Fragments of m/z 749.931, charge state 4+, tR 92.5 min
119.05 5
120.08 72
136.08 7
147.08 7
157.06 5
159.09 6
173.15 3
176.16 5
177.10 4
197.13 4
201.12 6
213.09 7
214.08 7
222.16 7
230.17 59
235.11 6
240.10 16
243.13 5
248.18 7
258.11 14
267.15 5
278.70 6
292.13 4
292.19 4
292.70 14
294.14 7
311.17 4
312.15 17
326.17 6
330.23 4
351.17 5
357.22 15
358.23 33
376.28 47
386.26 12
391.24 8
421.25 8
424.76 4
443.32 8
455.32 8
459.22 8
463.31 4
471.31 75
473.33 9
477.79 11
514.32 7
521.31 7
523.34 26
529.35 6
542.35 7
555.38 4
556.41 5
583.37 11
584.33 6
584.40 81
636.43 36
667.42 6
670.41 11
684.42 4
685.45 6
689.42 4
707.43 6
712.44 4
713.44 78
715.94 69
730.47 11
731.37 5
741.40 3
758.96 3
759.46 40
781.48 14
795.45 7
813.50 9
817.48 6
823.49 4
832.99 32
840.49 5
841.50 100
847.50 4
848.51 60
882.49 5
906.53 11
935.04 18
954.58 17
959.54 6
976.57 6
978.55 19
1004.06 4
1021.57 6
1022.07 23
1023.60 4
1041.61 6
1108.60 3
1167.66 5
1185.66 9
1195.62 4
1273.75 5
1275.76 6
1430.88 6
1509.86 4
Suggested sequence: (+229.16)-QIIEQLSSGFFSPK(+229.16)QPDLFK(+229.16)
Estimated confidence: 0.99
Modified residues: a TMT 6/10/11-plex tag on the N-terminus, a TMT 6/10/11-plex tag on K14 and a TMT 6/10/11-plex tag on K20
Calculated mass: 2995.6991 Da
Explained intensity: 77%
Bond coverage: 18 of 19
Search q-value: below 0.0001
Neutral mass: 2995.695 Da
What each peak is: 841.50 b5, 584.40 b3, 713.44 b4, 471.31 b2, 120.08 imm. F, 715.94 y8 2+, 848.51 y5, 230.17 intact tag, 376.28 y1, 759.46 y9 2+, 636.43 y3, 358.23 b1, 832.99 y10 2+, 523.34 y2, 1022.07 y14 2+, 978.55 y13 2+, 935.04 y12 2+, 954.58 b6, 240.10 internal EQ-H2O, 258.11 internal EQ, 583.37 internal PK(+229.16)Q, 670.41 internal SPK(+229.16)Q, 906.53 y11 2+, 813.50 a5, 1185.66 b9, 443.32 a2, 455.32 internal PK(+229.16), 213.09 internal PD, 795.45 internal PK(+229.16)QPD, 542.35 internal SPK(+229.16), 1041.61 b7, 667.42 y7 2+, 685.45 a4, 235.11 internal FS, 959.54 y6-NH3, 326.17 internal PDL, 707.43 y8-NH3 2+, 976.57 y6, 1430.88 y8, 201.12 internal LS, 1167.66 b9-H2O, 243.13 internal IE, 556.41 a3, 424.76 y5 2+, 823.49 b5-H2O, 689.42 internal FSPK(+229.16), 292.13 internal SGF, 330.23 a1, 1023.60 b7-H2O

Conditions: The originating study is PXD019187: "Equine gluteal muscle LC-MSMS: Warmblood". The sample under study is from Equus caballus. Experimental condition: strain: Warmblood; material: gluteus medius muscle; mixed groups: myofibrillar myopathy and control horses in one TMT10 set; extract: RIPA buffer protein extract, tryptic peptides. Protein cleavage by trypsin. Acquisition instrument: Q Exactive HF.